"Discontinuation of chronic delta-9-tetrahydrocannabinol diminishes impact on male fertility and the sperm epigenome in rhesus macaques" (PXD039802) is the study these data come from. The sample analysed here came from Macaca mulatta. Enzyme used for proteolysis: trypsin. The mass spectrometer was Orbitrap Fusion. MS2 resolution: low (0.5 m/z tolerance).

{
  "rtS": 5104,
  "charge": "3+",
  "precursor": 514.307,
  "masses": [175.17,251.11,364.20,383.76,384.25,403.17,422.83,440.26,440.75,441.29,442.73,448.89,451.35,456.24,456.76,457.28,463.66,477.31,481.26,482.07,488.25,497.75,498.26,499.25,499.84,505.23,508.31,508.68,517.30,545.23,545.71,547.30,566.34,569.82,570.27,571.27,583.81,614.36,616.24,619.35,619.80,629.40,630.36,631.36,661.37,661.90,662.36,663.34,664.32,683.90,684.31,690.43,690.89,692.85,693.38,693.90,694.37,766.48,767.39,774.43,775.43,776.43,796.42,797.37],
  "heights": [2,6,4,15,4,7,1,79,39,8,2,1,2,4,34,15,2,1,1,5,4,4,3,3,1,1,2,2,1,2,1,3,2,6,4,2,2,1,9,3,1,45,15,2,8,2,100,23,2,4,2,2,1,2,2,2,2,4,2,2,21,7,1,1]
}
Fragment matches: b3 at 662.36 | y7^2+ at 440.26 | y5 at 629.40 | b5^2+ at 456.76 | b3 13C at 663.34 | b4 at 775.43 | y5 13C at 630.36 | y6^2+ at 383.76 | b4 13C at 776.43 | y3 at 403.17 | b7^2+ at 569.82 | b9^2+ at 683.90 | y6 at 766.48 | y8^2+ at 497.75 | y4-17 at 499.25 | b2 at 547.30 | b8^2+ at 619.35 | y1 at 175.17 | y6 13C at 767.39
Best match: [TMTpro]-IEDIHLLVER 99%
Mods: a TMTpro tag on the N-terminus
Monoisotopic mass: 1539.8945 Da
Share of listed intensity explained: 69%
Bond coverage: 7 of 9
Neutral mass: 1539.899 Da
Order taken from the database: I1-E2